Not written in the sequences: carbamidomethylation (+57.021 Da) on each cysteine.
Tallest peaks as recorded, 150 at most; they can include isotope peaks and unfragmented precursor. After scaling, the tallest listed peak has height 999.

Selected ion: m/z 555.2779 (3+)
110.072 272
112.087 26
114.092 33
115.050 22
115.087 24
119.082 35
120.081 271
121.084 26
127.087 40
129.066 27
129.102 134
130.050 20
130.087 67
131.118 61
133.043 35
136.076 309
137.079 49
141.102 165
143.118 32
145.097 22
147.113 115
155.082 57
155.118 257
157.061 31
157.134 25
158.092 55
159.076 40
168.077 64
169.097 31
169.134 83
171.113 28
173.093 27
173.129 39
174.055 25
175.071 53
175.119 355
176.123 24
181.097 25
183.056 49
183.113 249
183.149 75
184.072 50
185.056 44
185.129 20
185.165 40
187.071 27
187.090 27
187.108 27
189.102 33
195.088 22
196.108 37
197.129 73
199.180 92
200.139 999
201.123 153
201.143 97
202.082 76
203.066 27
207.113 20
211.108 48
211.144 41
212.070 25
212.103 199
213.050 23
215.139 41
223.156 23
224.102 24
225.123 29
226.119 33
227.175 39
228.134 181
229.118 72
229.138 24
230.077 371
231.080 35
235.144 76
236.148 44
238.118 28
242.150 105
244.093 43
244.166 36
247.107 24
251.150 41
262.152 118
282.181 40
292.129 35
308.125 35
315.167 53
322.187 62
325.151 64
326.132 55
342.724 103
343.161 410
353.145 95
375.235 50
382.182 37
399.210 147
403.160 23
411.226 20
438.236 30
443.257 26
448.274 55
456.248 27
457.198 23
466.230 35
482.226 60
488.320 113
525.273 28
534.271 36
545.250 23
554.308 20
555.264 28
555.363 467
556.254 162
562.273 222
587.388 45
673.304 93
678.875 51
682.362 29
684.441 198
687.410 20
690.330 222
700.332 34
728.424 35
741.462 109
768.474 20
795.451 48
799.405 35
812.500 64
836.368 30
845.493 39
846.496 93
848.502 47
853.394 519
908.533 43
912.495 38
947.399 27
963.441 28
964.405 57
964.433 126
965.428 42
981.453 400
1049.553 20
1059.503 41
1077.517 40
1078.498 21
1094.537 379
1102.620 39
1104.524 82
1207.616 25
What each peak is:
110.072,imm. H
112.087,imm. R-NH3
136.076,imm. Y
137.079,imm. Y M+1
158.092,y1-NH3
175.119,y1
176.123,y1 M+1
199.180,int(IL-CO)
200.139,a2
201.123,int(DI-CO)
201.143,a2 M+1
202.082,int(ND-CO)
211.108,b2-NH3
227.175,int(IL)
228.134,b2
229.118,int(DI)
229.138,b2 M+1
230.077,int(ND)
231.080,int(ND) M+1
242.150,int(LQ)
262.152,y2
292.129,int(QY)
325.151,b3-NH3
343.161,int(IND)
382.182,y3-NH3
399.210,y3
456.248,int(INDI)
482.226,y7-H2O^2
545.250,y4-NH3
562.273,y4
673.304,y5-NH3
690.330,y5
836.368,y6-NH3
853.394,y6
963.441,y7-H2O
964.433,y7-NH3
981.453,y7
1077.517,y8-NH3
1094.537,y8
1207.616,y9
Peptide candidates:
1) NINDILQYQYHSR [99%]
Formula: C73H110N22O23 | Calculated mass: 1662.8114 Da | Precursor mass error: +0.3 ppm | Cleavages seen: 10 of 12 | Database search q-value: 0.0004 | Measured neutral mass: 1662.812 Da | Residues whose order the peaks leave open: N1-I2, N3-D4

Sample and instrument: The study's record names Spodoptera frugiperda and Trichoplusia ni. Conditions of this sample: strain: Sf21; material: cells; extract: tryptic peptides, high pH reversed-phase prefractionated; method: MaxQuant Andromeda peak list, HCD FTMS. The digesting enzyme was trypsin. Processing: isotope clusters collapsed and converted to charge 1; other peaks left as measured.